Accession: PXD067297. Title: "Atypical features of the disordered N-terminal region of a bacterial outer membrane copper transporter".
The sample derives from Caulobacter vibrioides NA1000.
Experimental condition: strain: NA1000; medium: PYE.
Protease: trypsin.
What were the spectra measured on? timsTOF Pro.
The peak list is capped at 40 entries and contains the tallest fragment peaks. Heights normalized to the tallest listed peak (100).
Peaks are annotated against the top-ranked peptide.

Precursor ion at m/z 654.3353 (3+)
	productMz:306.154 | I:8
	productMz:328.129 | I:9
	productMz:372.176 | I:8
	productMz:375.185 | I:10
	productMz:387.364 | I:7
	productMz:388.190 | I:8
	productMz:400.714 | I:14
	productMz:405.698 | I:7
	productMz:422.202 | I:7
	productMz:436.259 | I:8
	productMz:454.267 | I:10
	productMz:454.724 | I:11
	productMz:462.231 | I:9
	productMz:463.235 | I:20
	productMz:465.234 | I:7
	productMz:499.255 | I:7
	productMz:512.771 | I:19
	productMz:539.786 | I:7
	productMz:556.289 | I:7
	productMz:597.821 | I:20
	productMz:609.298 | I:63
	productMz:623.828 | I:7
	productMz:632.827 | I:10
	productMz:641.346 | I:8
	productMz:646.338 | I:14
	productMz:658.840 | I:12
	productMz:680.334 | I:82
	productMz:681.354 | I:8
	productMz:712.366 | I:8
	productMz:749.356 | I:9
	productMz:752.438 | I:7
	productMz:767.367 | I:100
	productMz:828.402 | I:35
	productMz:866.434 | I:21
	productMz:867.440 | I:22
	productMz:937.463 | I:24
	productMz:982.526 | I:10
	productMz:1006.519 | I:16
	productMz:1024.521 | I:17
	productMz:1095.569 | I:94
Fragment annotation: 462.231 (y4), 609.298 (y5), 680.334 (y6), 767.367 (y7), 866.434 (y8), 937.463 (y9), 828.402 (b7), 463.235 (b8++), 1024.521 (b9), 512.771 (b9++), 1095.569 (b10), 597.821 (b11++), 641.346 (b12++), 749.356 (y7-H2O), 375.185 (y7-H2O++), 405.698 (b7-H2O++), 454.724 (b8-NH3++), 1006.519 (b9-H2O), 632.827 (b12-NH3++), 454.267 (int(PVAVS)), 867.440 (y8 M+1)
Shortlist: {"EENLKDVPVAVSAFSAER": 0.90}
PTMs: none
Calculated monoisotopic mass: 1959.9902 Da
Intensity explained: 79%
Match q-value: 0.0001
Protein's organism: Caulobacter vibrioides
Precursor neutral mass: 1959.984 Da